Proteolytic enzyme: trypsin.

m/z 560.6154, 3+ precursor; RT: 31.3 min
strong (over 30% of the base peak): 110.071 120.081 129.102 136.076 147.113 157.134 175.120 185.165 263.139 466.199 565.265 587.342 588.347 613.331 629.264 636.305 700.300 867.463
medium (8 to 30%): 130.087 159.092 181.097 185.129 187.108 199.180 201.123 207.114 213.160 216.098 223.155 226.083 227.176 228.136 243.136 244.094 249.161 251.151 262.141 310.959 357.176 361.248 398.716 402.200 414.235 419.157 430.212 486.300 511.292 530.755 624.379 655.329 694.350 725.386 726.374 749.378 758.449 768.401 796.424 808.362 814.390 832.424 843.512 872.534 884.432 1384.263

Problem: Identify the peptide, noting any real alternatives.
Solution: VINEPTAAALAYGM[Oxidation]DK
P(correct): 99%

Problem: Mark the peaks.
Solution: y1-H2O at 129.102; y1-NH3 at 130.087; Imm-Y at 136.076; y1 at 147.113; a2 at 185.165; b2 at 213.160; y2 at 262.141; int. INE at 357.176; y4-CH4SO at 402.200; y4 at 466.199; y5-CH4SO at 565.265; y5 at 629.264; y6-CH4SO at 636.305; y6 at 700.300; b7 at 725.386; b8 at 796.424; b9 at 867.463; y8 at 884.432

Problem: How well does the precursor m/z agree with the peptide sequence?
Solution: Calculated m/z: 560.6152; error: +0.4 ppm.

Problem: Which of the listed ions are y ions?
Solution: y1, y2, y4, y5, y6 and y8.